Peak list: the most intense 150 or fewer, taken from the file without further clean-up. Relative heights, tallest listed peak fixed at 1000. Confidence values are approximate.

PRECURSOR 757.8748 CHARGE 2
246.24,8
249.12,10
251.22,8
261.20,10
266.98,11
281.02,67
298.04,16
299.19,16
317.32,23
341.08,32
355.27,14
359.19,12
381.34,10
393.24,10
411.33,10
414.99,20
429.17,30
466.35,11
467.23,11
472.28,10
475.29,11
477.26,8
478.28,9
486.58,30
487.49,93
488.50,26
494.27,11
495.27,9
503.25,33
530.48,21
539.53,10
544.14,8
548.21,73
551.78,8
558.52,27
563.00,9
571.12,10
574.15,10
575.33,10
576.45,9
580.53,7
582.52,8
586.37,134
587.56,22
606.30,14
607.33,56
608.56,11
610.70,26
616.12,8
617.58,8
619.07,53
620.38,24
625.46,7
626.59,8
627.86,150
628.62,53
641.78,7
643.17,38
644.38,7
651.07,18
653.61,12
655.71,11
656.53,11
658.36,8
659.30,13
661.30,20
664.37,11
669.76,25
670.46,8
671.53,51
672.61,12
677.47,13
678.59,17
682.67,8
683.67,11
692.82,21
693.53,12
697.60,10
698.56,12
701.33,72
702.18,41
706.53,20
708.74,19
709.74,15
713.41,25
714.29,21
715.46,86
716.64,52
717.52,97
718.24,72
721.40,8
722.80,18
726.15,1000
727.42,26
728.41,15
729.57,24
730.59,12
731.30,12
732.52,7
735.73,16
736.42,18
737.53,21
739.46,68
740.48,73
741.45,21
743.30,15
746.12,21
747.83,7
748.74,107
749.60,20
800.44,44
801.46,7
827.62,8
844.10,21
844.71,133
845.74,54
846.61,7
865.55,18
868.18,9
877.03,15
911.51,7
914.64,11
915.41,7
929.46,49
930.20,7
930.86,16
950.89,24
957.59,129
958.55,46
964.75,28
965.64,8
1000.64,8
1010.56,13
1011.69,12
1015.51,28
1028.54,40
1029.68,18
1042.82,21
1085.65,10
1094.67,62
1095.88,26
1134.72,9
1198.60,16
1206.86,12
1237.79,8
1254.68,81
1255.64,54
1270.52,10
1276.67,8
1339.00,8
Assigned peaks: 317.32 is y3 +AAR, 487.49 is y5 +GL, 586.37 is y6 +V, 715.46 is y7 +E, 844.71 is y8 +E, 957.59 is y9 +L, 1094.67 is y10 +H, 1254.68 is y11 +C(cam), 627.86 is y11^2, 800.44 is b6, 929.46 is b7 +E, 1028.54 is b8 +V, 748.74 is precursor-18^2, 488.50 is y5+i, 587.56 is y6+i, 716.64 is y7+i, 801.46 is b6+i, 845.74 is y8+i, 958.55 is y9+i, 1029.68 is b8+i, 1255.64 is y11+i
First choice: IM(ox)C(cam)HLEEVGLAAR
Reliability: almost certain, 99%
Close rivals: none
Modifications: oxidation on M2 and carbamidomethylation on C3; Precursor error: -2.0 ppm; Matched intensity: 29%; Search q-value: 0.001; Protein: Protein deacetylase HDAC6 (Hdac6, Q9Z2V5); Protein positions: 509-521; Observed mass: 1513.735 Da; Residues whose order the peaks leave open: I1-M2, G9-L10, A11-R13

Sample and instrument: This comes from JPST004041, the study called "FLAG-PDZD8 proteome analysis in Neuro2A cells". Derived from Mus musculus. Experimental condition: strain: Neuro2A; material: cells; extract: anti-FLAG immunoprecipitate, SDS-PAGE. Proteins were subjected to digestion with trypsin. Tandem mass spectra were obtained on LTQ Orbitrap. Fragment tolerance: 0.5 m/z.